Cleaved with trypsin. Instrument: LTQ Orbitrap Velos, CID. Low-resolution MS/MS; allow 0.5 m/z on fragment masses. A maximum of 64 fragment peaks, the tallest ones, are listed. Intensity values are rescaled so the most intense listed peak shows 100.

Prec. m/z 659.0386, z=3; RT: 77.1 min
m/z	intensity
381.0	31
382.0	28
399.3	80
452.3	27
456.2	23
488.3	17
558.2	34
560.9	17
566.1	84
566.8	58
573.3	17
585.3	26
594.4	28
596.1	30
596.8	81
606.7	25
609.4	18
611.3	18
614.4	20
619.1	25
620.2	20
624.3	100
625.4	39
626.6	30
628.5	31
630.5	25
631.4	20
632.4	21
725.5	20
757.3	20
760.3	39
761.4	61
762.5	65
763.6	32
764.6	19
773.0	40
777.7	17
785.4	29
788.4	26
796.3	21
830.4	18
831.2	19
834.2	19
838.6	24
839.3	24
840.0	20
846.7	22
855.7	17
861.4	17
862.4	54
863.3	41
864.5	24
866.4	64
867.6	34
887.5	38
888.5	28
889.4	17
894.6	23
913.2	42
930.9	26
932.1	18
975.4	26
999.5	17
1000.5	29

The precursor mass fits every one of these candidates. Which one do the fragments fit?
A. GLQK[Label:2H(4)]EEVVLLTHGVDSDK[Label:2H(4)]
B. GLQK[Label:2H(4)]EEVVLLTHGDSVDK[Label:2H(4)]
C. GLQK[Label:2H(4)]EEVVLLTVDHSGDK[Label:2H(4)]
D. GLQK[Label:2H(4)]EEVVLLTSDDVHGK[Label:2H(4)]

The answer is B.

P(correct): 99%
Peak labels:
452.3 → y_4
488.3 → y_9 2+
594.4 → y_11 2+
624.3 → y_6
625.4 → y_6 isotope
761.4 → y_7
762.5 → b_14 2+
773.0 → y_14 2+
788.4 → b_7
839.3 → y_15 2+
855.7 → b_16 2+
862.4 → y_8
887.5 → b_8
913.2 → b_17 2+
975.4 → y_9
1000.5 → b_9